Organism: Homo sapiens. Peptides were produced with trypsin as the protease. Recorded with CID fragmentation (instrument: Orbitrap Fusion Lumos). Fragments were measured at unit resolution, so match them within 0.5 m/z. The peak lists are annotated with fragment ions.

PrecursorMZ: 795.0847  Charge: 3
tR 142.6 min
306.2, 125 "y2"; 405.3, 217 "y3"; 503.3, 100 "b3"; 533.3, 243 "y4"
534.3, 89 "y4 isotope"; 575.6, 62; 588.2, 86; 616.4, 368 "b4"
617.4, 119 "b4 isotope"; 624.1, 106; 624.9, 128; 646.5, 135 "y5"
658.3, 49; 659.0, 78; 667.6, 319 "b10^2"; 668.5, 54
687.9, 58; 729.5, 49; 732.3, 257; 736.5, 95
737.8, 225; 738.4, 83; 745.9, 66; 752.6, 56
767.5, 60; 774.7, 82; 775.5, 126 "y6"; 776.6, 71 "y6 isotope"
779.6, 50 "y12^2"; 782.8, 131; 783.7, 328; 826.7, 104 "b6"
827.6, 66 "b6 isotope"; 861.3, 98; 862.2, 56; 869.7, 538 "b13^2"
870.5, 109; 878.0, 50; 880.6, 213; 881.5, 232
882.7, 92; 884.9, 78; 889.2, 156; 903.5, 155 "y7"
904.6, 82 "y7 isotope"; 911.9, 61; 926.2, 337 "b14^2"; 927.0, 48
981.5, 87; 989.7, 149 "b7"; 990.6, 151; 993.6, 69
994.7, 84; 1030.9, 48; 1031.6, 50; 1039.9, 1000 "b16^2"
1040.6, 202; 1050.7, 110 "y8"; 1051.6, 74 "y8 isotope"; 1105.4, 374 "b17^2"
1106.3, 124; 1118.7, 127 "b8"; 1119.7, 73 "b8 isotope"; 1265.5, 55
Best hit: (+229.16)-SSVLPLYENTFQELQVMR (prob. 0.99)
Formula: C104[13C]4H172N25[15N]O32S
Mass error: -5.6 ppm
Precursor neutral mass: 2382.232 Da
Residues the ladder does not order: S1-V3, P5-L6, N9-T10